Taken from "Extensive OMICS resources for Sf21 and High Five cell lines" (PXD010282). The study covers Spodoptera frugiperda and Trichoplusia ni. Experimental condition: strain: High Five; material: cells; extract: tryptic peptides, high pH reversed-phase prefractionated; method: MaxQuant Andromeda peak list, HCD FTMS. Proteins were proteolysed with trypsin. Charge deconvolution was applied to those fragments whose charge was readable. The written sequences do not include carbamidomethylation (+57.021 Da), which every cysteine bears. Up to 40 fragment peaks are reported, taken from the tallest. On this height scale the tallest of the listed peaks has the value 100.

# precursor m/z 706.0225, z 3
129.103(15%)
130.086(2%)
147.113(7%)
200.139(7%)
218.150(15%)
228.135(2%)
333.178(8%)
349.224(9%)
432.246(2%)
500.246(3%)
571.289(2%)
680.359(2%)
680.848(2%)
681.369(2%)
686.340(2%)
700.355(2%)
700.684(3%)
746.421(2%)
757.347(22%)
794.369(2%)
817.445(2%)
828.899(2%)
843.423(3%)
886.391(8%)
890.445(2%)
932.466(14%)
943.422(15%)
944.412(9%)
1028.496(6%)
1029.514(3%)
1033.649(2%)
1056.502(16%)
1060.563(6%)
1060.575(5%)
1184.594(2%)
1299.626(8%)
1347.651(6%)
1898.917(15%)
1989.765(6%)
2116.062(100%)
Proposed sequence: RVEDAADEGIKN(deam)ASQVVDAK
Confidence in the match: almost certain, 99%
Modifications: deamidation on N12; Chemical formula: C87H146N26O35; Calculated mass: 2115.0444 Da; Precursor mass error: +0.6 ppm; Matched intensity: 83%; Backbone bonds with an ion: 12 of 19; From protein: Perilipin-4-like isoform X1 (LOC113502218, A0A7E5WFK9); Position in protein: 1053-1072; Order not fixed by the main ion series: R1-D4, A6-D7, A13-V16
Ions assigned: 129.10 y1-H2O, 130.09 y1-NH3, 147.11 y1, 200.14 y2-H2O, 218.15 y2, 228.14 internal QV, 333.18 y3, 432.25 y4, 500.25 b4, 571.29 b5, 680.36 y13^2, 700.36 p-NH3^3, 700.68 p-NH3^3 13C, 757.35 b7, 817.45 y8, 886.39 b8, 932.47 y9, 943.42 b9, 1028.50 a10, 1056.50 b10, 1060.56 y10, 1184.59 b11, 1299.63 b12, 1898.92 b18, 2116.06 p